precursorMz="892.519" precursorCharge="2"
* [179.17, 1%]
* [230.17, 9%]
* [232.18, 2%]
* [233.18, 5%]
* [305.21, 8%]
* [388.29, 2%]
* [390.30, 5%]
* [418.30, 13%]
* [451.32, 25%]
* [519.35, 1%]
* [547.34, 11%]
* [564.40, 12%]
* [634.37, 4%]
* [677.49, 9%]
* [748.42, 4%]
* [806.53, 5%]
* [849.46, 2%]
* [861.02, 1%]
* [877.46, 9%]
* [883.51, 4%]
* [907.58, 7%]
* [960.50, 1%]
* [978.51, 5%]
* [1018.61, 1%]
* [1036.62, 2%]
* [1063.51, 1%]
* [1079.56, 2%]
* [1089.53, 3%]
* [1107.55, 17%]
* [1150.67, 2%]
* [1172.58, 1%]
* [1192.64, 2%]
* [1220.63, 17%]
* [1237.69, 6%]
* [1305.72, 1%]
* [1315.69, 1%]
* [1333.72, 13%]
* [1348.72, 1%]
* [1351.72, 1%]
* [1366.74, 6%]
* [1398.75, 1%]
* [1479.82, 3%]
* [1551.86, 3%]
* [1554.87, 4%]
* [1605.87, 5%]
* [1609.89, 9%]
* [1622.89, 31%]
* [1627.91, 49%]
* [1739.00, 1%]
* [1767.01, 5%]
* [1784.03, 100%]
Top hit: (tmtpro)-LESNETELLK(tmtpro), 99%
Modified residues: a TMTpro tag on the N-terminus and a TMTpro tag on K10
Molecular formula: C66[13C]14H136N14[15N]4O26
Intensity explained: 69%
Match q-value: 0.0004
Source protein: Caveolae-associated protein 1 (CAVIN1, A0A9F2QXB4)
Measured neutral mass: 1783.023 Da
Labelled peaks: 305.21 = tag ion, 390.30 = a1, 418.30 = b1, 451.32 = y1, 519.35 = a2, 547.34 = b2, 564.40 = y2, 634.37 = b3, 677.49 = y3, 748.42 = b4, 806.53 = y4, 849.46 = a5, 877.46 = b5, 883.51 = precursor-H2O 2+, 907.58 = y5, 960.50 = b6-H2O, 978.51 = b6, 1018.61 = y6-H2O, 1036.62 = y6, 1079.56 = a7, 1089.53 = b7-H2O, 1107.55 = b7, 1150.67 = y7, 1192.64 = a8, 1220.63 = b8, 1237.69 = y8, 1305.72 = a9, 1315.69 = b9-H2O, 1333.72 = b9, 1348.72 = y9-H2O, 1366.74 = y9, 1784.03 = precursor

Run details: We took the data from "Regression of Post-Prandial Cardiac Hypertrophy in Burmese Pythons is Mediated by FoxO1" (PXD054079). The biological source of the sample is Python bivittatus. The sample: material: heart ventricle tissue; mixed: pooled feeding timepoints (TMT multiplex). Cleavage enzyme: trypsin. What were the spectra measured on? Q Exactive HF-X. Processing: isotope clusters collapsed and converted to charge 1; other peaks left as measured.